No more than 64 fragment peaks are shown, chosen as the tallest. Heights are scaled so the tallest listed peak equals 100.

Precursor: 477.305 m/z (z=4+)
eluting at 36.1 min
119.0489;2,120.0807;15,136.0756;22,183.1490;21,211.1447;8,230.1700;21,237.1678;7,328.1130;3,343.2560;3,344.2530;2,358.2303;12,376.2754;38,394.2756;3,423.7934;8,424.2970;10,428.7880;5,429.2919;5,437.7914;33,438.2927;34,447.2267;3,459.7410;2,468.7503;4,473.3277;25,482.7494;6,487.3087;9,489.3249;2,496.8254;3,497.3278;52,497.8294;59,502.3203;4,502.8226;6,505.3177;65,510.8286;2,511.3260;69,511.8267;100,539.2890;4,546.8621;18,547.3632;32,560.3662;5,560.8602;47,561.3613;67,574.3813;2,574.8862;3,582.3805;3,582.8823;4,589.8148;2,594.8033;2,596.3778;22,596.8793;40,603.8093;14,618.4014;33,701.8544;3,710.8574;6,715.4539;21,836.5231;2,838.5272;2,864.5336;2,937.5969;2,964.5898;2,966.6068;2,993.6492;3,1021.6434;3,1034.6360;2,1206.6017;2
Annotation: 120.08 -> Imm-F | 230.17 -> whole tag | 343.26 -> b1 | 358.23 -> y4++ | 376.28 -> y1 | 394.28 -> b3++ | 428.79 -> b4-H2O++ | 437.79 -> b4++ | 438.29 -> b4++ M+1 | 487.31 -> y2-H2O | 502.32 -> b5-H2O++ | 505.32 -> y2 | 511.33 -> b5++ | 560.86 -> b6++ | 596.38 -> b7++ | 618.40 -> y3 | 715.45 -> y4 | 993.65 -> a5 | 1021.64 -> b5
First choice: (+229.16)-IK(+229.16)SSFVAPLEK(+229.16)
Assignment confidence: confident, 99%
Mods: a TMT 6/10/11-plex tag on the N-terminus, a TMT 6/10/11-plex tag on K2 and a TMT 6/10/11-plex tag on K11 | Elemental formula: C81[13C]12H155N16[15N]3O22 | Monoisotopic mass: 1905.1908 Da | Intensity explained: 43% | Bonds covered: 9 of 10 | Organism: Homo sapiens

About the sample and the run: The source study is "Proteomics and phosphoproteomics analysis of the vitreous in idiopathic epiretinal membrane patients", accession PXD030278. The sample was prepared from Homo sapiens. Sample details: material: vitreous humor. Protease: trypsin. Which instrument and fragmentation? Orbitrap Exploris 480 and HCD.